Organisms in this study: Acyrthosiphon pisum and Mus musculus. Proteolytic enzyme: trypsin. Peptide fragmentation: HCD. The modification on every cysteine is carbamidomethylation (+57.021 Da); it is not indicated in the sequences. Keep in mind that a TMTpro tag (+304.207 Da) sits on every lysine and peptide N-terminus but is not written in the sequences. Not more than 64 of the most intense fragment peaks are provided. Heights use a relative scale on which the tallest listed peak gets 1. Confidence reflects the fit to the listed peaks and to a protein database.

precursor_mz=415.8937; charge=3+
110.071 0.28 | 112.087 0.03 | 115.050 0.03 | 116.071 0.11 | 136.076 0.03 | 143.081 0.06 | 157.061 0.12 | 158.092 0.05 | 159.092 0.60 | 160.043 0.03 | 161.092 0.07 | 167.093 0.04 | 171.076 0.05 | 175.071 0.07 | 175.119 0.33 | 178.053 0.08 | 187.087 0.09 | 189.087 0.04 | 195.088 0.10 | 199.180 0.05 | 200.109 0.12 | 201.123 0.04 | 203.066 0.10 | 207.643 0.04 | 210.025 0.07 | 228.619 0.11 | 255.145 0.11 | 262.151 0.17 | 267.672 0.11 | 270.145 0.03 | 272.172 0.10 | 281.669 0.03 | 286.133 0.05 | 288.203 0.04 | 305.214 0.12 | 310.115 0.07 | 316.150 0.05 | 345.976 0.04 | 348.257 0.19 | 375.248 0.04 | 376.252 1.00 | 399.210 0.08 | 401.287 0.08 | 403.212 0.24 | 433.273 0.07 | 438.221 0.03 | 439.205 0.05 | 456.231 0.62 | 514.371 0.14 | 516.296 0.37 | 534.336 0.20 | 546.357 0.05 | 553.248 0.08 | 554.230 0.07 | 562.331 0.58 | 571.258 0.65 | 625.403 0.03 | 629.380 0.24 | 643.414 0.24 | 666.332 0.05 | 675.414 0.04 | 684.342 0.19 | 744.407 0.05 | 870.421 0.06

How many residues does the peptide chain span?
The peptide has 8 residues.

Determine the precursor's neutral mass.
Result 1244.659 Da; calc: (m/z − 1.00728) × 3.

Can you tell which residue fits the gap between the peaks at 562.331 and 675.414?
The peaks are 113.083 apart, matching leucine or isoleucine (L/I) with residue mass 113.084.

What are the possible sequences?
{"AWLDGHSR": 0.99}

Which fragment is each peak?
110.071: imm(H)
112.087: imm(R-NH3)
158.092: y1-NH3+
159.092: imm(W)
167.093: GH-CO internal
175.119: y1+
195.088: GH internal
200.109: y3++
228.619: y4++
262.151: y2+
286.133: y5++
305.214: tag ion
310.115: DGH internal
348.257: a1+
376.252: b1+
399.210: y3+
438.221: y4-H2O+
439.205: y4-NH3+
456.231: y4+
534.336: a2+
553.248: y5-H2O+
554.230: y5-NH3+
562.331: b2+
571.258: y5+
666.332: y6-H2O+
675.414: b3+
684.342: y6+
870.421: y7+

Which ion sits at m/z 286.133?
Ion y5++ is the peak at m/z 286.133: the last 5 residues (DGHSR), charge 2+.

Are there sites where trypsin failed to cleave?
Zero missed sites.